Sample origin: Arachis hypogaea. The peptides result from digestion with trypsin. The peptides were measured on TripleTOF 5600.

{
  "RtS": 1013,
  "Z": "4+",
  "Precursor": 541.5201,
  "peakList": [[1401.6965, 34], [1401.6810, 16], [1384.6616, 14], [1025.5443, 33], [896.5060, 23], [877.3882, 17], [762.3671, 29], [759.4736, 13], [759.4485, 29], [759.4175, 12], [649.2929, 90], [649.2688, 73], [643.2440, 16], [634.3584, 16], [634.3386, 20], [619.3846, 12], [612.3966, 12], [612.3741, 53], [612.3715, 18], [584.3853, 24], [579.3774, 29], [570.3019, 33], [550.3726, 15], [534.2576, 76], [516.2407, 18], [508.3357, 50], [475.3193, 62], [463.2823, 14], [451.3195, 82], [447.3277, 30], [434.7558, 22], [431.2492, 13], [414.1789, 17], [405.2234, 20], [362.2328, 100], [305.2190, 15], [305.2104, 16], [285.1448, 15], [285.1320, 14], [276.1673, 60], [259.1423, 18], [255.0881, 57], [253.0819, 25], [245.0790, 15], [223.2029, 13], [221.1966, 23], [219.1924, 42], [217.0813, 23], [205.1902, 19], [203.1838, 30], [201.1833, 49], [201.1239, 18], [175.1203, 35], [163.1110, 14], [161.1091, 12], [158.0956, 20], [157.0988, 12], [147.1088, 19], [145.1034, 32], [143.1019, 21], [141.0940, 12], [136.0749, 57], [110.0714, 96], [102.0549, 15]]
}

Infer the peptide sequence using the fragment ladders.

The 4+ precursor at m/z 541.5201 corresponds to a neutral mass of 2162.051 Da.

From a start of water plus a proton (19.018), the y ions read from the C-terminal end:
y1 175.1203: +156.1025 = R
y2 276.1673: +101.0470 = T
y4 534.2576: +258.0903 = a mass that would fit E + E
y5 649.2688: +115.0112 = D
y6 762.3671: +113.0983 = L/I
y7 877.3882: +115.0211 = D
MH+ - last y ion: 1285.67 = a gap, left open

b ions read from the N-terminal end; the starting point is a proton (1.007):
b1 362.2328: +361.2255 = G with the terminal +304.21
b2 475.3193: +113.0865 = L/I
b3 612.3741: +137.0548 = H
b4 759.4485: +147.0744 = F
b5 896.5060: +137.0575 = H
b6 1025.5443: +129.0383 = E
b? 1401.6810: +376.1367 = a gap, left open

The complement of y 877.3882 lies 261.13 from b 1025.5443: a gap, left open

So far the sequence reads [iTRAQ8plex]-GLHFHE<261.13>DLD<258.0903>TR, with masses in place of the unread parts. L = Leu or Ile.

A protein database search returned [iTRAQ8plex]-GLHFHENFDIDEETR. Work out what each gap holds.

261.13 Da is NF, whose residues add up to 261.111.
258.0903 Da is EE, whose residues add up to 258.085.
Peptide mass: 2162.034 Da (calculated).

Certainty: very strong
Annotation: y1 175.1203 | y2 276.1673 | y4 534.2576 | y5 649.2688 | y6 762.3671 | y7 877.3882 | b1 362.2328 | b2 475.3193 | b3 612.3741 | b4 759.4485 | b5 896.5060 | b6 1025.5443 | b7++ 570.3019 | b9 1401.6810 | y2-NH3 259.1423 | y4-H2O 516.2407 | b9-NH3 1384.6616 | a2 447.3277 | a3 584.3853 | int. DE-CO 217.0813 | int. DE 245.0790 | int. FHE 414.1789 | imm E 102.0549 | imm H 110.0714